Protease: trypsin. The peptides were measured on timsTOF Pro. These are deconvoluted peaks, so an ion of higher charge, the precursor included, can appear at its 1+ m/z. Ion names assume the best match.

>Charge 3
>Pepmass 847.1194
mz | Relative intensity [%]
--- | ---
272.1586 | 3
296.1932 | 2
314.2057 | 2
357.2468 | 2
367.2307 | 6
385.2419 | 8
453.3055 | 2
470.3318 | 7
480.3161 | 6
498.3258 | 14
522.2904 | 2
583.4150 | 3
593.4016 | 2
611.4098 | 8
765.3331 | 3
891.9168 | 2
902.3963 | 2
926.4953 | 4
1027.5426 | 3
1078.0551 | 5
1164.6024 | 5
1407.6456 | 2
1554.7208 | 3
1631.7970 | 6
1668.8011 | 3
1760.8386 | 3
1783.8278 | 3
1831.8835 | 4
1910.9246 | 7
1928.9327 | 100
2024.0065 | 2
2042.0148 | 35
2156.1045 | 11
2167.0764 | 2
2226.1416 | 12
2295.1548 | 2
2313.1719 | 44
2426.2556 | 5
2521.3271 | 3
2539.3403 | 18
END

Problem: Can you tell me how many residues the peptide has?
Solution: 23 amino acid residues.

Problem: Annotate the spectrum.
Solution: y4 (522.2904) | y8 (926.4953) | y9 +T (1027.5426) | y10 +H (1164.6024) | y14 (1631.7970) | y15 +E (1760.8386) | y16 +A (1831.8835) | y17 +P (1928.9327) | y18 +L (2042.0148) | y19++ +L (1078.0551) | y20 +A (2226.1416) | y21 +S (2313.1719) | y22 +L (2426.2556) | b3 +LLS (314.2057) | b4 +A (385.2419) | b5 +L (498.3258) | b6 +L (611.4098) | y17-H2O (1910.9246) | y18-H2O (2024.0065) | y21-H2O (2295.1548) | b3-H2O (296.1932) | b4-H2O (367.2307) | b5-H2O (480.3161) | b6-H2O (593.4016) | a4 (357.2468) | a5 (470.3318) | a6 (583.4150) | prec (2539.3403) | int LSA (272.1586)

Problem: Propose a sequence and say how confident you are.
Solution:
1. LLSALLPAEHC[Carbamidomethyl]GIHTGSLFFIDK	99%

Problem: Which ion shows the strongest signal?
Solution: The peak at m/z 1928.9327 is y17: the last 17 residues (PAEHCGIHTGSLFFIDK), charge 1+.

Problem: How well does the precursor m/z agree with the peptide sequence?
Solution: The theoretical m/z is 847.1174, which gives an error of +2.3 ppm.

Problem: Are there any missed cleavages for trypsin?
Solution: No site was missed.